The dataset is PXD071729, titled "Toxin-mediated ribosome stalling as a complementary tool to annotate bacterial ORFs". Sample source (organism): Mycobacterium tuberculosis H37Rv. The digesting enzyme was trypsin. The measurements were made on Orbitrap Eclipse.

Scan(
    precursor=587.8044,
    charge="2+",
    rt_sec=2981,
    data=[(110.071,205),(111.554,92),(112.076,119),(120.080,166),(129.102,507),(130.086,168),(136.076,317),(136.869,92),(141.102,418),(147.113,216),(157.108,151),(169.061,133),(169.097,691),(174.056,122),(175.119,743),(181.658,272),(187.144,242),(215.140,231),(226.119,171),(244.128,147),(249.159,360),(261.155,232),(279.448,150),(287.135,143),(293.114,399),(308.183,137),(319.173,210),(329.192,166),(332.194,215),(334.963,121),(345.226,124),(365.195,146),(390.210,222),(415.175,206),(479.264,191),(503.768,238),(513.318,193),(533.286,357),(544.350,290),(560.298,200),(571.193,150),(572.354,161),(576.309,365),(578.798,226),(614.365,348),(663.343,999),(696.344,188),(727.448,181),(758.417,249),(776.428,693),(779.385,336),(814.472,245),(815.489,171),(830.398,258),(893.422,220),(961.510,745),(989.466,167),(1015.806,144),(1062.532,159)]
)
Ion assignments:
ion	m/z
b2	169.097
y1-H2O	129.102
a2	141.102
b5	533.286
y6	779.385
immonium Y	136.076
y8²⁺	503.768
y2	261.155
prec-H2O²⁺	578.798
y7	893.422
y1	147.113
y3	332.194
internal-NHY	415.175
immonium H	110.071
y4	479.264
b6	696.344
y1-NH3	130.086
y8-NH3	989.466
immonium F	120.080
y2-NH3	244.128
internal-INH	365.195
Best candidate: PAINHYFANK - near certain, 99%
Elemental formula: C55H79N15O14; Precursor mass error: +1.0 ppm; Explained intensity: 36%; Backbone bonds with an ion: 8 of 9; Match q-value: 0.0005; Observed mass: 1173.594 Da; Order not fixed by the main ion series: P1-A2